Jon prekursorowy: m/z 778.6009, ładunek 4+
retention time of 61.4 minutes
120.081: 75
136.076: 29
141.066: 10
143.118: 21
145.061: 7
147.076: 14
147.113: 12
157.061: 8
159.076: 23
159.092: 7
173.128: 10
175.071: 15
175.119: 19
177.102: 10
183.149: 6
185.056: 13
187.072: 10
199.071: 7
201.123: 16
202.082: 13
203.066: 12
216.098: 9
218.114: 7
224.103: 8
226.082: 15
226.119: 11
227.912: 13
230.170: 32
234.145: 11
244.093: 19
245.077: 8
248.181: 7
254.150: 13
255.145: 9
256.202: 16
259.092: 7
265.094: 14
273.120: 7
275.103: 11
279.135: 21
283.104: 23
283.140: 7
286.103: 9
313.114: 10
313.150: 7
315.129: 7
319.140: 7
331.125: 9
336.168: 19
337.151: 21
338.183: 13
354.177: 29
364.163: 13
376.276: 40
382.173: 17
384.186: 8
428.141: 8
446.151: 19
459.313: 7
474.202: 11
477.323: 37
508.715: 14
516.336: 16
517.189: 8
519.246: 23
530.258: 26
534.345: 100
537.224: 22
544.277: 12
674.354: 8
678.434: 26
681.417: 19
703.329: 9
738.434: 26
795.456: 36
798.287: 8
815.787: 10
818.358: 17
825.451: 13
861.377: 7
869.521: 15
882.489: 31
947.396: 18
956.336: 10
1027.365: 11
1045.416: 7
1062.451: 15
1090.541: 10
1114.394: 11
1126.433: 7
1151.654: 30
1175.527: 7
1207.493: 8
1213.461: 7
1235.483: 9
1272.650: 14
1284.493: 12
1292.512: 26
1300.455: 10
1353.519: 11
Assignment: DSQDASAEQSDHDDEVASLASASGGFGTK(tmt)
Reliability: good
PTMs: a TMT 6/10/11-plex tag on K29
Matched intensity: 36%
Bonds covered: 12 of 28
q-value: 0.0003
Measured neutral mass: 3110.374 Da
Residues whose order the peaks leave open: D1-S2, S6-E15, V16-A22
Marked peaks: 120.08 immonium F, 175.07 a2, 185.06 b2-H2O, 202.08 int(SGG), 203.07 b2, 216.10 int(ASG), 230.17 whole tag, 273.12 int(ASGG), 313.11 b3-H2O, 315.13 int(QDA), 319.14 int(GGFG), 331.13 b3, 376.28 y1, 428.14 b4-H2O, 446.15 b4, 459.31 y2-H2O, 477.32 y2, 516.34 y3-H2O, 517.19 b5, 534.35 y3, 681.42 y4, 738.43 y5, 795.46 y6, 815.79 b15^2, 882.49 y7

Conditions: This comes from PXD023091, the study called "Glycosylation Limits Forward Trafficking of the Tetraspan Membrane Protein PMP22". Source species: Homo sapiens. Sample conditions: strain: HEK293; material: cell lysate; treatment: anti-myc co-immunoprecipitation (PMP22 bait); extract: anti-myc immunoprecipitate; method: TMT 6-plex, MudPIT LC-MS/MS. Protein cleavage by trypsin. The method of fragmentation was HCD.